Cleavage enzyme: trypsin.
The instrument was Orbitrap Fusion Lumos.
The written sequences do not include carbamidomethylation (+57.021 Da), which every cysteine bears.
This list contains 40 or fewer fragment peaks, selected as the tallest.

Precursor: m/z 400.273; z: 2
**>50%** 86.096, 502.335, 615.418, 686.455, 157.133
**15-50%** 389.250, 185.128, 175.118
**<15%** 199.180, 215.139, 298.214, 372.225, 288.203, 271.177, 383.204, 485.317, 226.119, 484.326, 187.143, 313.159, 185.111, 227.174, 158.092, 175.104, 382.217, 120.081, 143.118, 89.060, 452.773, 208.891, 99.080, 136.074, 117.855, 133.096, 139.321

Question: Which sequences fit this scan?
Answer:
  LAILTLR	0.99

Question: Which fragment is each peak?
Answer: imm(L/I) (86.096); a2 (157.133); y1-NH3 (158.092); y1 (175.118); b2 (185.128); internal LT-CO (187.143); internal IL-CO (199.180); internal LT (215.139); internal IL (227.174); y2-NH3 (271.177); y2 (288.203); b3 (298.214); y3-NH3 (372.225); y3 (389.250); y4-H2O (484.326); y4 (502.335); y5 (615.418); y6 (686.455)

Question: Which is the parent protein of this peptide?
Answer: Retinol-binding protein 3 (RBP3, P10745), residues 317 to 323.

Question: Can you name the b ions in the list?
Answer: b2 and b3.